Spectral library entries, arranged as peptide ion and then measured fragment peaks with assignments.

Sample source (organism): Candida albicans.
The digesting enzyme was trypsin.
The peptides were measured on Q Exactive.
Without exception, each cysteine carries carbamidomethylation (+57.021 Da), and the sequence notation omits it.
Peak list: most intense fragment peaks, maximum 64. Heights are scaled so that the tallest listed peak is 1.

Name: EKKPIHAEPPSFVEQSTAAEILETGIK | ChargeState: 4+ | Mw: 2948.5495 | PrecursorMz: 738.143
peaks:
[219.149, 0.079]
[221.128, 0.263]
[240.098, 0.093] internal EQ-H2O
[240.135, 0.064] b2-H2O
[249.124, 0.221]
[258.109, 0.065] internal EQ
[272.160, 0.059] internal TGI
[281.124, 0.047]
[300.155, 0.096]
[317.218, 0.082] y3
[418.267, 0.268] y4
[458.257, 0.056] b8-H2O++
[529.301, 0.079] y5-H2O
[547.312, 0.198] y5
[548.302, 0.092]
[589.821, 0.047]
[654.308, 0.225]
[657.325, 0.067] internal PPSFVE
[658.353, 0.050]
[660.392, 0.436] y6
[708.403, 0.051]
[728.372, 0.048]
[767.396, 0.198]
[773.479, 0.523] y7
[785.391, 0.060] y22+++
[828.431, 0.062]
[894.457, 0.080] b16-NH3++
[902.522, 0.474] y8
[915.504, 0.144] b8-H2O
[930.459, 0.453]
[932.483, 0.050]
[933.521, 0.178] b8
[935.493, 0.071]
[950.402, 0.046]
[972.513, 0.049]
[973.556, 0.836] y9
[980.502, 0.059] b18-NH3++
[1017.494, 0.058]
[1041.492, 0.080]
[1044.595, 0.286] y10
[1067.557, 0.051]
[1086.579, 0.062]
[1116.525, 0.333]
[1145.641, 0.266] y11
[1196.641, 0.305] b11-H2O
[1214.658, 0.228] b11
[1229.603, 0.196]
[1232.661, 0.162] y12
[1233.689, 0.140]
[1332.671, 0.050]
[1333.736, 0.140] a12
[1341.765, 0.133]
[1343.707, 0.435] b12-H2O
[1361.740, 1.000] b12
[1432.809, 0.084]
[1442.774, 0.426] b13-H2O
[1460.791, 0.861] b13
[1472.724, 0.161]
[1571.825, 0.289] b14-H2O
[1589.838, 0.773] b14
[1699.883, 0.114] b15-H2O
[1718.889, 0.134] y16-NH3
[2177.089, 0.119] b20
[2850.474, 0.057]
Confidence: 99%